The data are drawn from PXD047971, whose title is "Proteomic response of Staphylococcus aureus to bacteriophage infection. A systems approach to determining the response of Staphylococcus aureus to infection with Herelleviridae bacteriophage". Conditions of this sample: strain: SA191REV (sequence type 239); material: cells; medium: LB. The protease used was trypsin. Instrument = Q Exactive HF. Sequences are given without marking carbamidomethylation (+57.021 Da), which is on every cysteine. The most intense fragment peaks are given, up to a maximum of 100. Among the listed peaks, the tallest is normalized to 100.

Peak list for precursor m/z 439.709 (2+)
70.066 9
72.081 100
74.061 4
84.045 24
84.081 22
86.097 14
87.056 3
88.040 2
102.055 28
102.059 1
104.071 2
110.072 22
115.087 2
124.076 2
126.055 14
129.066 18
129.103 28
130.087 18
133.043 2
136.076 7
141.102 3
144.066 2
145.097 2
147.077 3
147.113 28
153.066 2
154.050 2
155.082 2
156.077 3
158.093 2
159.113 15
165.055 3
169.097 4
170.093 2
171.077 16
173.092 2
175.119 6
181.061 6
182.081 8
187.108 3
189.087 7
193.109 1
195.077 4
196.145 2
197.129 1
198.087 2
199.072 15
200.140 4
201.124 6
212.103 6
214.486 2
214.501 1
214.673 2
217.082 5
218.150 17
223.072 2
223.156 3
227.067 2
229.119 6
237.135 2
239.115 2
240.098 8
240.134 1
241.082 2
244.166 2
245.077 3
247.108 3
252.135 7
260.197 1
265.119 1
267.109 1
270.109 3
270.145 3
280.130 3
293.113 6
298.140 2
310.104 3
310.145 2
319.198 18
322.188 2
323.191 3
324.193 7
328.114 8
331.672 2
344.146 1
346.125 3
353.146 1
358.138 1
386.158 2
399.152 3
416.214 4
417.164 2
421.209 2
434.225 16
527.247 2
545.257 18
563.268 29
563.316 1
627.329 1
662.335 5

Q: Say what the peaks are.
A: 147.11 [y(1) +K] | 218.15 [y(2) +A] | 319.20 [y(3) +T] | 434.23 [y(4) +D] | 563.27 [y(5) +E] | 662.34 [y(6) +V] | 331.67 [y(6)++] | 217.08 [b(2) +ES] | 129.10 [y(1)-H2O] | 130.09 [y(1)-NH3] | 200.14 [y(2)-H2O] | 201.12 [y(2)-NH3] | 416.21 [y(4)-H2O] | 545.26 [y(5)-H2O] | 199.07 [b(2)-H2O] | 298.14 [b(3)-H2O] | 102.06 [a(1)] | 189.09 [a(2)] | 145.10 [int(TA-CO)] | 155.08 [int(TA-H2O)] | 159.11 [int(SV-CO)] | 169.10 [int(SV-H2O)] | 173.09 [int(TA)] | 187.11 [int(SV)] | 227.07 [int(ED-H2O)] | 229.12 [int(VE)] | 245.08 [int(ED)] | 328.11 [int(EDT-H2O)] | 344.15 [int(VED)] | 346.13 [int(EDT)] | 417.16 [int(EDTA)] | 72.08 [imm V] | 74.06 [imm T] | 84.05 [imm E-H2O] | 84.08 [imm K-NH3] | 88.04 [imm D]

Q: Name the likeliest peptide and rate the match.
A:
* ESVEDTAK	confident